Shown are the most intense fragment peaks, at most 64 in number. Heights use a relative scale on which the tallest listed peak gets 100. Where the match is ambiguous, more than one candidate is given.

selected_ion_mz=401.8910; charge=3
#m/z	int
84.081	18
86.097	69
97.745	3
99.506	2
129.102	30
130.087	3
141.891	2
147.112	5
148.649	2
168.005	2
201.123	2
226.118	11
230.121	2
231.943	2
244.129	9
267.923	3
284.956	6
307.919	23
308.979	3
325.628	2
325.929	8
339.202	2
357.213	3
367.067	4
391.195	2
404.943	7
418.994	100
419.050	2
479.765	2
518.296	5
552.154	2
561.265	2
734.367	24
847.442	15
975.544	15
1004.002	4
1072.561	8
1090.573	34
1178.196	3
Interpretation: IDKLTDKNEK [confident]
Precursor error: +0.4 ppm; Explained intensity: 55%; Bonds covered: 6 of 9; Precursor neutral mass: 1202.651 Da
Ion assignments:
K-NH3 immonium: 84.081
L/I immonium: 86.097
y1-H2O: 129.102
y1-NH3: 130.087
y1: 147.112
a2: 201.123
DK internal: 244.129
b3-H2O: 339.202
b3: 357.213
y8-NH3²⁺: 479.765
y4: 518.296
y6: 734.367
y7: 847.442
y8: 975.544
y9-H2O: 1072.561
y9: 1090.573

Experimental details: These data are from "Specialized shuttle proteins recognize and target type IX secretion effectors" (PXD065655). Sample species: Flavobacterium johnsoniae. The sample: strain: CJ1827 (streptomycin-resistant derivative of ATCC 17061); material: cell lysate; medium: Casitone Yeast Extract (CYE); extract: anti-GFP co-immunoprecipitation after DSSO cross-linking. The peptides come from proteins digested with trypsin. Analysis was carried out on Q Exactive Plus. Fragment peaks have been charge-reduced to 1+ wherever their charge could be determined.